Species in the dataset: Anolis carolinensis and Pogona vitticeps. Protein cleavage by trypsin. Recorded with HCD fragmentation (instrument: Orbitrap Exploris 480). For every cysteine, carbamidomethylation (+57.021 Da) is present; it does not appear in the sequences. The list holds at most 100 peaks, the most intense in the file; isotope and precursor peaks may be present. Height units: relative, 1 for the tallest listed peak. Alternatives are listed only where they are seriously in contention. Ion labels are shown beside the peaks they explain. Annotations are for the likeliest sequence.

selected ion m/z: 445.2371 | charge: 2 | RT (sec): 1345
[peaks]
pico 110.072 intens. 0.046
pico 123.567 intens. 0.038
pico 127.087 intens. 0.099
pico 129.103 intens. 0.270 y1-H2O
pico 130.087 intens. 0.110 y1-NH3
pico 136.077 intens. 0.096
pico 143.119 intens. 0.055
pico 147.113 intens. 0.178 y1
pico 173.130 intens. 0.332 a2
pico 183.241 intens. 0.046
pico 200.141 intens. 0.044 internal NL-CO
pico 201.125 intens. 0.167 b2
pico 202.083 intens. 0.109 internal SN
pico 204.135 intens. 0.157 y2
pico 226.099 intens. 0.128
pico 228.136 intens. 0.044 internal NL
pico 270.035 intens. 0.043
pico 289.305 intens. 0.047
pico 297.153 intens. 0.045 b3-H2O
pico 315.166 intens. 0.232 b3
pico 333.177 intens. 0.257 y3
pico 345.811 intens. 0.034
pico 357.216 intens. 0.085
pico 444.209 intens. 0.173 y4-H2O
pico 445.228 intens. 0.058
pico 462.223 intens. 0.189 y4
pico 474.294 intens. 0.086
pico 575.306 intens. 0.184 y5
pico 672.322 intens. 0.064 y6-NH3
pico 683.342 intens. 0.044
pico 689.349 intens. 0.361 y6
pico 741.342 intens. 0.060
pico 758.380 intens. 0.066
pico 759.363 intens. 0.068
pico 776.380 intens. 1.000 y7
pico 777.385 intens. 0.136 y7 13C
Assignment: ISNLEEGK, 99%
Precursor error: +4.9 ppm
Cleavages seen: 7 of 7
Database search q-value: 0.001
Observed mass: 888.460 Da